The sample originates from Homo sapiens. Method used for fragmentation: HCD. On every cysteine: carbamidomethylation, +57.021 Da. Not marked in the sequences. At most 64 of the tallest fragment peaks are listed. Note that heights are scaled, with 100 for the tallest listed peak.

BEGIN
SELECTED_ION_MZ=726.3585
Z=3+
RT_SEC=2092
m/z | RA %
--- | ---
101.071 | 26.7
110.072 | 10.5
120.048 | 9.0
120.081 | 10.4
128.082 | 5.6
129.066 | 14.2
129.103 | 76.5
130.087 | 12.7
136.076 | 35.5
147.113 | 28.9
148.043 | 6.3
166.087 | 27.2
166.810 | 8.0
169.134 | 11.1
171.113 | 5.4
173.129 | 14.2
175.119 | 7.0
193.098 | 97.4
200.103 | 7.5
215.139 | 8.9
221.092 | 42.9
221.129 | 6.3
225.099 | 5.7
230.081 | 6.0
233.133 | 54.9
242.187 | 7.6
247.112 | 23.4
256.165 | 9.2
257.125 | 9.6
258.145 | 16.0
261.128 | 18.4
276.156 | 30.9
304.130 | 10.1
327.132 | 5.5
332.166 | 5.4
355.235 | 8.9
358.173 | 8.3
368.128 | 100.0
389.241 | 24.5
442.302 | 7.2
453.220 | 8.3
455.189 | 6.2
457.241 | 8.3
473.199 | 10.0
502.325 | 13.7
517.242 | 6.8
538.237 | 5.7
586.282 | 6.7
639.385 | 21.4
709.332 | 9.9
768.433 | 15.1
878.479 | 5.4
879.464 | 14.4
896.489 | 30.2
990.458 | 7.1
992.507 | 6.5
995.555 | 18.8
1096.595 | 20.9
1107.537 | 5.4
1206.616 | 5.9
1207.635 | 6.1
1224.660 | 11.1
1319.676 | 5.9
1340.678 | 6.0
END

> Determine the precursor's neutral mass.
2176.054 Da, the result of (m/z minus 1.00728) times 3.

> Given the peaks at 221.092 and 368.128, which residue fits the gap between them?
For a gap of 147.036, the match is methionine (M) with oxidation, with residue mass 147.035.

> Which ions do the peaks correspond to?
ion	m/z
y1	147.113
y2	276.156
y3	389.241
y4	502.325
y5	639.385
y6	768.433
y7	896.489
y8	995.555
y9	1096.595
y10	1224.660
b2	221.092
b3	368.128
b5	538.237
y1-H2O	129.103
y1-NH3	130.087
y2-H2O	258.145
y7-H2O	878.479
y7-NH3	879.464
y10-NH3	1207.635
b3-CH4SO	304.130
a2	193.098
int GA	129.066
int IG	171.113
int AQ	200.103
int M[+15.9949]I-CO	233.133
int GAQ	257.125
int M[+15.9949]I	261.128
int GAQT	358.173
int QTVQ	457.241
int QTDQ	473.199
immonium Q	101.071
immonium H	110.072
immonium Y	136.076

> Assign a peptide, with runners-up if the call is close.
GYM[+15.9949]IGAQTDQTVQEHLIEK (prob. 99%)